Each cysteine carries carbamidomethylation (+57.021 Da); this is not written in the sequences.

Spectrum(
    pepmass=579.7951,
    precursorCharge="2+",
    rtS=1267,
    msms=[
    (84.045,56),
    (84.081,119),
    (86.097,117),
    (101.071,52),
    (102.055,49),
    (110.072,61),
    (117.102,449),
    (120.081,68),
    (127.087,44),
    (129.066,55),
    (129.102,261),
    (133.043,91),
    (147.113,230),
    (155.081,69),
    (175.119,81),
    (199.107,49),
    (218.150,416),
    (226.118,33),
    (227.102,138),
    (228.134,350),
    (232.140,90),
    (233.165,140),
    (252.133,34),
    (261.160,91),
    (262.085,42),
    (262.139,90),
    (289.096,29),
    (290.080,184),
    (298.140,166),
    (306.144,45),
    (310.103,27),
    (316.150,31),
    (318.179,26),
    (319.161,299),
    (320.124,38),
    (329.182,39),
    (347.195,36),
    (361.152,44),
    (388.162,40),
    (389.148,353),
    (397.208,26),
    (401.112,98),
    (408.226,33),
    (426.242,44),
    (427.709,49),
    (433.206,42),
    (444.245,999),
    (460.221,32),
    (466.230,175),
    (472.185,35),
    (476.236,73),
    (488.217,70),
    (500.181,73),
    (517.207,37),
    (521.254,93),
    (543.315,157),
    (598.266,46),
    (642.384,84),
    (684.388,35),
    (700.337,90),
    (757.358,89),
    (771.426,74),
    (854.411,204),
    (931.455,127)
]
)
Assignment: VQCEVVPEAK
Confidence: near certain
Modifications: only the fixed ones | Calculated monoisotopic mass: 1157.5751 Da | Precursor mass error: +0.5 ppm | Share of listed intensity explained: 63% | Bonds covered: 8 of 9 | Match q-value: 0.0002 | Observed mass: 1157.576 Da | Stretches of unproven order: V1-Q2
Annotated peaks:
y4 444.245
y2 218.150
internal CEV 389.148
b2 228.134
y1-H2O 129.102
y1 147.113
internal CE 290.080
y8++ 466.230
internal PEA 298.140
y5 543.315
internal PE 227.102
y8 931.455
immonium K-NH3 84.081
y9-H2O++ 521.254
immonium C(cam) 133.043
y6 642.384
y7 771.426
b4-NH3 500.181
internal CEVV 488.217
immonium E-H2O 84.045
immonium Q 101.071
internal PE-CO 199.107
immonium E 102.055
b5-H2O 598.266
internal CE-CO 262.085
b3 388.162
y3-H2O 329.182
b4 517.207
y3 347.195
internal QC 289.096
internal VPEA 397.208

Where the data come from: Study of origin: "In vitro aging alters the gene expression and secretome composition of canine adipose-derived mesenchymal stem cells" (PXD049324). Species sampled: Canis lupus familiaris. Conditions of this sample: strain: adipose-derived mesenchymal stem cells; material: secretome (conditioned culture medium); health: healthy donor; medium: serum-free DMEM low glucose, 48 h; extract: TCA/deoxycholate protein precipitation, trypsin digest. The protease used was trypsin. The experiment used Q Exactive Plus as its mass spectrometer.